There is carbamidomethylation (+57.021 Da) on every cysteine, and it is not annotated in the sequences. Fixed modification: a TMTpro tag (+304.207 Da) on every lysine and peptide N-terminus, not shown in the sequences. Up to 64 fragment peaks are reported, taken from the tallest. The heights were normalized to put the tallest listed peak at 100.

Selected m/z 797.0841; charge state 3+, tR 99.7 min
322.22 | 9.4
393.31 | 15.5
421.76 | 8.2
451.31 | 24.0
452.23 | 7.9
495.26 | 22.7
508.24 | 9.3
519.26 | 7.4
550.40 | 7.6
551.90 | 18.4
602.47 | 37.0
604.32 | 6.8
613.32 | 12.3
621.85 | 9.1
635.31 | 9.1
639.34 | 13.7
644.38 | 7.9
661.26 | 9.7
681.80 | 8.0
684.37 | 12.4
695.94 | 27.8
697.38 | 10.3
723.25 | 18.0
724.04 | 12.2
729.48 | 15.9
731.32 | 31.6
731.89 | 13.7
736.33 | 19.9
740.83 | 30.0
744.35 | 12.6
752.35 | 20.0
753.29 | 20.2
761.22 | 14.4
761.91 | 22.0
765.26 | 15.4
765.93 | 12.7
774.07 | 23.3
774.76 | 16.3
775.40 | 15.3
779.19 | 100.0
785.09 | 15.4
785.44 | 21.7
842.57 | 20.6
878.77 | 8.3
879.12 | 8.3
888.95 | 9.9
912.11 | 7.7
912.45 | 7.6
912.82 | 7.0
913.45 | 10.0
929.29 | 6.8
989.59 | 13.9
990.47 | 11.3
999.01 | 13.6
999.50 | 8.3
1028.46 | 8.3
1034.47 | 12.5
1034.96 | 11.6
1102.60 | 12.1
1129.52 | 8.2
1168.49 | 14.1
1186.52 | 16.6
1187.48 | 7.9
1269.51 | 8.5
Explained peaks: y2 at 322.22, y3 at 393.31, b2 at 519.26, b8^2+ at 602.47, y5 at 613.32, y12^2+ at 644.38, b10^2+ at 681.80, y6 at 684.37, b4 at 729.48, y14^2+ at 774.76, b5 at 842.57, b14^2+ at 888.95, y8 at 913.45, b6 at 989.59, b16^2+ at 999.01, y9 at 1028.46, b17^2+ at 1034.47, b7 at 1102.60, y10 at 1129.52, y11 at 1186.52, y11 M+1 at 1187.48
Shortlist:
* DVPIIFLTGTDNDAGYAFR (0.99)
Modified residues: only the fixed ones
Formula: C103[13C]7H166N24[15N]2O33
Calculated monoisotopic mass: 2388.2286 Da
Share of listed intensity explained: 28%
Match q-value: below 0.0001
Protein match: Putative two-component system response regulator (KY5_2676, A0A291Q8E7)
Neutral mass: 2388.230 Da

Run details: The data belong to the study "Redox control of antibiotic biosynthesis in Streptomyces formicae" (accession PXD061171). Sample from Streptomyces formicae. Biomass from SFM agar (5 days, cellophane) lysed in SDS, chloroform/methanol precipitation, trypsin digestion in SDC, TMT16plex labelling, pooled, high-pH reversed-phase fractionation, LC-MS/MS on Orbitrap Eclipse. Experimental condition: material: whole-cell biomass; medium: SFM agar; time: 5 days growth. Proteolysis: trypsin. Fragmentation: CID; instrument: Orbitrap Eclipse. The fragment scans are low resolution (about ±0.5 m/z).